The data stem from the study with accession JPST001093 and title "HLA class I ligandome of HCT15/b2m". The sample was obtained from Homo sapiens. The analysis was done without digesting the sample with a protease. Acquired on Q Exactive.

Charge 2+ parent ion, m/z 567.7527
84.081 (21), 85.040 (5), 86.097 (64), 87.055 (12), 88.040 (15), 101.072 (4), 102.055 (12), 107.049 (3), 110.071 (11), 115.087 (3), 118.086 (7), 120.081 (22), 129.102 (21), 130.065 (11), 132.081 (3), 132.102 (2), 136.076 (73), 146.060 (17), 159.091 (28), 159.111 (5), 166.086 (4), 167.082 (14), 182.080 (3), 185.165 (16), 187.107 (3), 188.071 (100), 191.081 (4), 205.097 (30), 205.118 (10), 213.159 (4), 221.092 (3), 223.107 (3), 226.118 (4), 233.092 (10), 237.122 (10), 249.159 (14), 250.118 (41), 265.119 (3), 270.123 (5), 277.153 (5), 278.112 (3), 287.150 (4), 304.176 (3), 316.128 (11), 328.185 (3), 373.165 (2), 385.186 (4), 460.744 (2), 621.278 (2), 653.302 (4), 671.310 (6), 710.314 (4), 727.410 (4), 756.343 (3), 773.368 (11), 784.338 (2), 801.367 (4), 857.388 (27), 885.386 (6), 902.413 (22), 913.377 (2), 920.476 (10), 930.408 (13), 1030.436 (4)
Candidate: NYFRGYEW (confidence 99%)
Mods: none
Elemental formula: C55H67N13O14
Monoisotopic mass: 1133.4930 Da
Intensity explained: 41%
Protein: Galactocerebrosidase (GALC, P54803)
Protein positions: 124-131
Species: Homo sapiens
Residues the ladder does not order: N1-Y2, R4-Y6
Peak assignments:
87.055,a1+
102.055,E immonium
120.081,F immonium
136.076,Y immonium
159.091,W immonium
205.097,y1+
250.118,a2+
278.112,b2+
316.128,y2-H2O+
621.278,b5-NH3+
710.314,y5+
773.368,a6+
784.338,b6-NH3+
801.367,b6+
857.388,y6+
902.413,a7+
913.377,b7-NH3+
930.408,b7+